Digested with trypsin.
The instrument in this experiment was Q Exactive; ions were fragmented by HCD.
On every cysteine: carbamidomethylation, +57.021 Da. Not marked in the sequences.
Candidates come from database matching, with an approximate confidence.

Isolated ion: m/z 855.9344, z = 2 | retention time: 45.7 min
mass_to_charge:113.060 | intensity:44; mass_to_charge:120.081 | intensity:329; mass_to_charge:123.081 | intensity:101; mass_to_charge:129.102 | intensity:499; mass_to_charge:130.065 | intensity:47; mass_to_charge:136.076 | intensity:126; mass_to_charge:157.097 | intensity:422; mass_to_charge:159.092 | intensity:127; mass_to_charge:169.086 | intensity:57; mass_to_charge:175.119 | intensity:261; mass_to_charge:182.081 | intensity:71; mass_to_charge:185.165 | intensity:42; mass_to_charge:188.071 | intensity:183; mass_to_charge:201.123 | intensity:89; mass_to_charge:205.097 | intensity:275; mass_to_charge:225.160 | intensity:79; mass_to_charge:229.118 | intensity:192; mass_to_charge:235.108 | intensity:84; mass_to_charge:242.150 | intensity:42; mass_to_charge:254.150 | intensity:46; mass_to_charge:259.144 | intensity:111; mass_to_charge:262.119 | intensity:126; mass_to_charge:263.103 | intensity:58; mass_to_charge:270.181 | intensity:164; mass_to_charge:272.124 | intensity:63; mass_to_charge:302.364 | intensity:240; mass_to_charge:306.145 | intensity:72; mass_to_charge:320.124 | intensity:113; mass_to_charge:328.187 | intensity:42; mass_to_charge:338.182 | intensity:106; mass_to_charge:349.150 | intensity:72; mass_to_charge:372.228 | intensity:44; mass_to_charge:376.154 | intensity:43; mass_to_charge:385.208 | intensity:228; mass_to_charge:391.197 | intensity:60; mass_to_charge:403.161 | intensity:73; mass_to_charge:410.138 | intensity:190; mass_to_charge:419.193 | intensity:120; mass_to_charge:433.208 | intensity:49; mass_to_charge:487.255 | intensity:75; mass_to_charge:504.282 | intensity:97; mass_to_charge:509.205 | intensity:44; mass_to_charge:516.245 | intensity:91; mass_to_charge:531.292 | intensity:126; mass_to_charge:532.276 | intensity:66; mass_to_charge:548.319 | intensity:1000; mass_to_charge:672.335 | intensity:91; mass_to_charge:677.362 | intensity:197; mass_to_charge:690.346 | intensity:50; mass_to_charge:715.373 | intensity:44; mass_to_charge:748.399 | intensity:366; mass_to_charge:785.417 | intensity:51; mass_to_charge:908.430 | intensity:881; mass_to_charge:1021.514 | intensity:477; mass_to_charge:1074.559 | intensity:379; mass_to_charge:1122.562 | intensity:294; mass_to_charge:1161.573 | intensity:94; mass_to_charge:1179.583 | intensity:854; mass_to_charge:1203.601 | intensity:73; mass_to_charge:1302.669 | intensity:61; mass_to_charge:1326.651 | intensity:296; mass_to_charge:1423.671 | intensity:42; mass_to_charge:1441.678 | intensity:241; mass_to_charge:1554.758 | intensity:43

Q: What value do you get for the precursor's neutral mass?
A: Subtract 1.00728 from the m/z and multiply the result by 2: 1709.854 Da.

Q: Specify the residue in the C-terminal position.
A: Arginine (R)

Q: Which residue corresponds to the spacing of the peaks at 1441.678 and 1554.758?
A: With a residue mass of 113.084, leucine or isoleucine (L/I) matches the gap of 113.080.

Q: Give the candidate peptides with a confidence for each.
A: GVLDFGTLCAEPLYR, 99%

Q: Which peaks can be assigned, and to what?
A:
120.081  F immonium
129.102  a2
136.076  Y immonium
157.097  b2
175.119  y1
201.123  int. LD-CO
205.097  int. FG
229.118  int. LD
235.108  int. DF-CO
263.103  int. DF
270.181  b3
306.145  int. FGT
320.124  int. DFG
328.187  int. VLD
338.182  y2
385.208  b4
433.208  int. LDFG
504.282  a5
531.292  y4-NH3
532.276  b5
548.319  y4
672.335  b7-H2O
677.362  y5
690.346  b7
748.399  y6
785.417  b8-H2O
908.430  y7
1021.514  y8
1122.562  y9
1161.573  y10-H2O
1179.583  y10
1326.651  y11
1423.671  y12-H2O
1441.678  y12
1554.758  y13

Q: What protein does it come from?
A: Uncharacterized protein (Q9RDY7), residues 415 to 429.

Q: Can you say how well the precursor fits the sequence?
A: Calculated m/z 855.9296 implies an error of +5.6 ppm.

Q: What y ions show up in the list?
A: y1, y2, y4, y5, y6, y7, y8, y9, y10, y11, y12 and y13.

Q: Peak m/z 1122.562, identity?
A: Identity of m/z 1122.562: y9 - the last 9 residues (TLCAEPLYR), charge 1+.